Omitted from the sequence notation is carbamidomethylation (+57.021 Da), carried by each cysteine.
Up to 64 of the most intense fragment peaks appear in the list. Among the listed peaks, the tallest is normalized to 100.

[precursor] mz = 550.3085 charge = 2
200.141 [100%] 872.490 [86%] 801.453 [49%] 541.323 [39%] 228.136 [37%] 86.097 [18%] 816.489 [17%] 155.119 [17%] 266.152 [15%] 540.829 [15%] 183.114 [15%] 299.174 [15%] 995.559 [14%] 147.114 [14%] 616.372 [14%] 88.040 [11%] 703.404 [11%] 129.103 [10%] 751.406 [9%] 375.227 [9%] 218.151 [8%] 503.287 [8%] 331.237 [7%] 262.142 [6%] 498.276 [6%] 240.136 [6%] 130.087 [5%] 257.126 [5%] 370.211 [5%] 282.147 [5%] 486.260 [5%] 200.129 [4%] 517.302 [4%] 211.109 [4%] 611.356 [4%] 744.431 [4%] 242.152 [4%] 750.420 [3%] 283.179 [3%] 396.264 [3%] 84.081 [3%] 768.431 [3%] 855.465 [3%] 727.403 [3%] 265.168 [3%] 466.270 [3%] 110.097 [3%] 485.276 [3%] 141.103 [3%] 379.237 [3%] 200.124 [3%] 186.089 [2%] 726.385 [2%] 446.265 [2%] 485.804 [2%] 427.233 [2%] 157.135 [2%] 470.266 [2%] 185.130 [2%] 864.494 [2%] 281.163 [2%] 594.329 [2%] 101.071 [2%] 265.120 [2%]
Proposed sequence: NLAGQLQLDK
Certainty: confident, 99%
Not ruled out: nothing close
Mods: none
Matched intensity: 65%
Measured neutral mass: 1098.602 Da
Stretches of unproven order: N1-L2
Explained peaks:
200.141 [100%] [a2] 872.490 [86%] [y8] 801.453 [49%] [y7] 541.323 [39%] [none] 228.136 [37%] [b2] 86.097 [18%] [imm(L/I)] 816.489 [17%] [none] 155.119 [17%] [none] 266.152 [15%] [none] 540.829 [15%] [none] 183.114 [15%] [none] 299.174 [15%] [b3] 995.559 [14%] [none] 147.114 [14%] [y1] 616.372 [14%] [y5] 88.040 [11%] [imm(D)] 703.404 [11%] [none] 129.103 [10%] [y1-H2O] 751.406 [9%] [none] 375.227 [9%] [y3] 218.151 [8%] [none] 503.287 [8%] [y4] 331.237 [7%] [none] 262.142 [6%] [y2] 498.276 [6%] [none] 240.136 [6%] [none] 130.087 [5%] [y1-NH3] 257.126 [5%] [int. AGQ] 370.211 [5%] [int. QLQ] 282.147 [5%] [b3-NH3] 486.260 [5%] [y4-NH3] 200.129 [4%] [none] 517.302 [4%] [none] 211.109 [4%] [b2-NH3] 611.356 [4%] [none] 744.431 [4%] [y6] 242.152 [4%] [int. QL] 750.420 [3%] [none] 283.179 [3%] [none] 396.264 [3%] [none] 84.081 [3%] [imm(K-NH3)] 768.431 [3%] [none] 855.465 [3%] [y8-NH3] 727.403 [3%] [y6-NH3] 265.168 [3%] [none] 466.270 [3%] [none] 110.097 [3%] [none] 485.276 [3%] [y4-H2O] 141.103 [3%] [none] 379.237 [3%] [none] 200.124 [3%] [none] 186.089 [2%] [int. GQ] 726.385 [2%] [none] 446.265 [2%] [none] 485.804 [2%] [none] 427.233 [2%] [int. GQLQ] 157.135 [2%] [int. LA-CO] 470.266 [2%] [int. LQLD] 185.130 [2%] [int. LA] 864.494 [2%] [none] 281.163 [2%] [b3-H2O] 594.329 [2%] [none] 101.071 [2%] [imm(Q)] 265.120 [2%] [none]

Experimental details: Origin (species): Prevotella intermedia ATCC 25611 = DSM 20706. Sample details: strain: ATCC 25611. Protease used: trypsin. Instrument | Orbitrap Fusion Lumos.